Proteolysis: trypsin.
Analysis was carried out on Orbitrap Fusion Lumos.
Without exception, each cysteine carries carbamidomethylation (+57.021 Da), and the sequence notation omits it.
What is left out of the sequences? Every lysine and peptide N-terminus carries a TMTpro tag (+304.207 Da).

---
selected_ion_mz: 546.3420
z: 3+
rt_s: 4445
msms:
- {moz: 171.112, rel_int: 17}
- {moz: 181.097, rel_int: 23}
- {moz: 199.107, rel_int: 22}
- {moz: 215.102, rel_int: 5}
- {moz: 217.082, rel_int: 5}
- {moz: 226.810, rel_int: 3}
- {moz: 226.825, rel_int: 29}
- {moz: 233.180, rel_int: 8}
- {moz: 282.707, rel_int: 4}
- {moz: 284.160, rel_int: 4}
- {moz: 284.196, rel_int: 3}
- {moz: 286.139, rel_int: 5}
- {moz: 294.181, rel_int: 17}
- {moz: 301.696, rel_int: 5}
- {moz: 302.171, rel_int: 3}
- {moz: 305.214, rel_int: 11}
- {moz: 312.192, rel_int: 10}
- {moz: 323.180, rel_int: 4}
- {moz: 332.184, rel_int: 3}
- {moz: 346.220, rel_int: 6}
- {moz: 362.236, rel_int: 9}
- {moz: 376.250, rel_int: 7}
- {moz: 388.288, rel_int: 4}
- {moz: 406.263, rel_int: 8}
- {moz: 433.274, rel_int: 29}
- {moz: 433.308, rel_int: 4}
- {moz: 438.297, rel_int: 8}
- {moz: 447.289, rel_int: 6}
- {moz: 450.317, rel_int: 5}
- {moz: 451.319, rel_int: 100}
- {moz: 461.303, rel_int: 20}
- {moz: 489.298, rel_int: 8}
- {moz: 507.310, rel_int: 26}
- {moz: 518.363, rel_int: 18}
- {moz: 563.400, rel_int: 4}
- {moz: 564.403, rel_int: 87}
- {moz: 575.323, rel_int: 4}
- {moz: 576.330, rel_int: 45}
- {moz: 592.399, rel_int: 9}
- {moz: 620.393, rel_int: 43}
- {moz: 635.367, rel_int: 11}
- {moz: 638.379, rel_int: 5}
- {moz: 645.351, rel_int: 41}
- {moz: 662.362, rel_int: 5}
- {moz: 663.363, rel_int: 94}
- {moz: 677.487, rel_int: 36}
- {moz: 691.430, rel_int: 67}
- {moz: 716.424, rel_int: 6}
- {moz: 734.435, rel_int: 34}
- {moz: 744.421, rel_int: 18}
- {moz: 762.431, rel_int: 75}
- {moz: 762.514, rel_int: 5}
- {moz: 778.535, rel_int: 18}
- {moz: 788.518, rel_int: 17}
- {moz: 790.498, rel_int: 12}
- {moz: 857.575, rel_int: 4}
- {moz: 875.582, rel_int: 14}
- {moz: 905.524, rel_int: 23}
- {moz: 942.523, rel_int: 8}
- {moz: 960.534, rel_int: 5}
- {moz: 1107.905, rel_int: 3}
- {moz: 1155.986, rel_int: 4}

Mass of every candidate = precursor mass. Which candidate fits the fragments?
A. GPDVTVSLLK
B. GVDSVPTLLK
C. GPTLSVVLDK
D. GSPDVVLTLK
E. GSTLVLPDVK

Choice B, GVDSVPTLLK. The b and y ion matches total 6 for A, 13 for B, 2 for C, 5 for D and 2 for E.

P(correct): 99%
Interpreted peaks:
| m/z | ion |
|---|---|
| 451.319 | y1 |
| 564.403 | y2 |
| 282.707 | y2++ |
| 677.487 | y3 |
| 778.535 | y4 |
| 875.582 | y5 |
| 438.297 | y5++ |
| 362.236 | b1 |
| 461.303 | b2 |
| 576.330 | b3 |
| 663.363 | b4 |
| 762.431 | b5 |
| 960.534 | b7 |
| 857.575 | y5-H2O |
| 645.351 | b4-H2O |
| 744.421 | b5-H2O |
| 942.523 | b7-H2O |
| 433.308 | a2 |
| 635.367 | a4 |
| 734.435 | a5 |
| 171.112 | int. PT-CO |
| 181.097 | int. PT-H2O |
| 199.107 | int. PT |
| 215.102 | int. VD |
| 284.160 | int. SVP |
| 294.181 | int. PTL-H2O |
| 312.192 | int. PTL |
| 305.214 | tag ion |